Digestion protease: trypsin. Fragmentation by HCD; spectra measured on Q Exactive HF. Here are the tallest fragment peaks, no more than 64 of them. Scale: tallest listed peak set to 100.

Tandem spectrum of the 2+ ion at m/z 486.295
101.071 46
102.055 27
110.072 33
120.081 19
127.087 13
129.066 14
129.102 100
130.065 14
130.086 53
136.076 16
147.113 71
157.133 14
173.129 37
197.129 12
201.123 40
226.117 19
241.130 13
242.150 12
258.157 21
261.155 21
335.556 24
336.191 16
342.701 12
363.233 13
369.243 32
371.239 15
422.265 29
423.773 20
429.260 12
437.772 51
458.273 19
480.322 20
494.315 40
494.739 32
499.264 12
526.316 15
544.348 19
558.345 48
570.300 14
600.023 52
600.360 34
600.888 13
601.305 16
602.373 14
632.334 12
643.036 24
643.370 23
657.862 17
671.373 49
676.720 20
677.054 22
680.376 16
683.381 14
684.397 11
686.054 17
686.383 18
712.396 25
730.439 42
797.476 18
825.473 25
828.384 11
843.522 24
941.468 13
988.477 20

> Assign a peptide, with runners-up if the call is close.
GAIQRWLK
Estimated confidence: 99%

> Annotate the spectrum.
| m/z | ion |
|---|---|
| 101.071 | a2+ |
| 129.066 | b2+ |
| 129.102 | y1-H2O+ |
| 130.086 | y1-NH3+ |
| 147.113 | y1+ |
| 242.150 | b3+ |
| 422.265 | y6++ |
| 526.316 | b5+ |
| 602.373 | y4+ |
| 684.397 | a6+ |
| 712.396 | b6+ |
| 730.439 | y5+ |
| 797.476 | a7+ |
| 825.473 | b7+ |
| 843.522 | y6+ |